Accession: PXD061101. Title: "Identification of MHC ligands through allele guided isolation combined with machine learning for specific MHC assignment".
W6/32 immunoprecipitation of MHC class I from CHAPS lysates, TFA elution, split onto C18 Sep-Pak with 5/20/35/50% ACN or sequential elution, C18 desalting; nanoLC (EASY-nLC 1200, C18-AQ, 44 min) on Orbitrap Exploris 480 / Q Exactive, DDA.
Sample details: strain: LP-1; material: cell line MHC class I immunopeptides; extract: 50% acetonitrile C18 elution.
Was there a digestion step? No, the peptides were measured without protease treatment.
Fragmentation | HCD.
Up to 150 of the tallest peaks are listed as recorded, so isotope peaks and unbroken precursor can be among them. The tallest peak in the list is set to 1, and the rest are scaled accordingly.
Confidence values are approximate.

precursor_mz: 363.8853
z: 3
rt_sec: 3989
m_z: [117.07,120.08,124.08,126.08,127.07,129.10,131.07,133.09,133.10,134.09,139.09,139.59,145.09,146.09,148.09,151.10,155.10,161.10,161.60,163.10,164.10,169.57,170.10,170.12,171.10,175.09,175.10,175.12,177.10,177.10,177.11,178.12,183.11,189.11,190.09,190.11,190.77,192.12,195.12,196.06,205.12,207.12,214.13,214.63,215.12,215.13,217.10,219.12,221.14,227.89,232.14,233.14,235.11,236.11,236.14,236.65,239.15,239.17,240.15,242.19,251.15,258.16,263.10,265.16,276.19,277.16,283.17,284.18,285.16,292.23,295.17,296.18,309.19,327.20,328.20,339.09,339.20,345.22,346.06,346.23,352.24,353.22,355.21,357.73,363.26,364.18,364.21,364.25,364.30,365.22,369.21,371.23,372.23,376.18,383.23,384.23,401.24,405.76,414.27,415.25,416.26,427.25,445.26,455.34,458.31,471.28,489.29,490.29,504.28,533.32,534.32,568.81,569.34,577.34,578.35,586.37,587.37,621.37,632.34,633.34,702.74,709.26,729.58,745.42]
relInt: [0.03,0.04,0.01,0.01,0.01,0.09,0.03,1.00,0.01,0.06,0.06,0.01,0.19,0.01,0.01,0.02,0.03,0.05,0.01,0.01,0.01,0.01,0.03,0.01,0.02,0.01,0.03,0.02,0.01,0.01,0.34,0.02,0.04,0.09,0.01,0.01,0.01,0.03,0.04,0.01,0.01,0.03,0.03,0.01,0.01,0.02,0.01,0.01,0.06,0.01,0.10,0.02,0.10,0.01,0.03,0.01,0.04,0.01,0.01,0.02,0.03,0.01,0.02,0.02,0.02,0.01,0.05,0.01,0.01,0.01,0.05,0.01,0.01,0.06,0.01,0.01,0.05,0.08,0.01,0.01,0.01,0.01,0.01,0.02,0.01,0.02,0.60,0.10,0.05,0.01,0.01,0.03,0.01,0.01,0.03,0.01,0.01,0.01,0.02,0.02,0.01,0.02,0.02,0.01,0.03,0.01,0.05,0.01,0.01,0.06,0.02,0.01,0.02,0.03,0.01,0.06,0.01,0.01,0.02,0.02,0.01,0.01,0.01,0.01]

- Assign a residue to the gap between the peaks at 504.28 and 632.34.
  The distance between the peaks is 128.06, which fits the residue mass of glutamine (Q), 128.06.

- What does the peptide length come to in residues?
  Peptide length = 9 residues.

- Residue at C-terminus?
  Arginine (R)

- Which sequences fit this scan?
  #1 DFLKQIIGR: 0.99

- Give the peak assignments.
  a2+ 235.11
y2+ 232.14
y3+ 345.22
y5+ 586.37
immonium F 120.08
y2-H2O+ 214.13
y4+ 458.31
b2+ 263.10
b5+ 632.34
y1+ 175.12
y7++ 414.27
y6++ 357.73
b5+ isotope 633.34
y5-NH3+ 569.34
y5+ isotope 587.37
y7-NH3++ 405.76
y2-NH3+ 215.12
b6+ 745.42
b4+ 504.28
y3+ isotope 346.23
a2+ isotope 236.11
b3+ 376.18

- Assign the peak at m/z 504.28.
  m/z 504.28 = b4+; the first 4 residues (DFLK), charge 1+.

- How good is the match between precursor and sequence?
  The theoretical m/z is 363.8854, which gives an error of -0.1 ppm.

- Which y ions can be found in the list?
  y1, y2, y3, y4, y5, y6 and y7.

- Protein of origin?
  U6 snRNA-associated Sm-like protein LSm6 (LSM6, P62312), residues 10 to 18.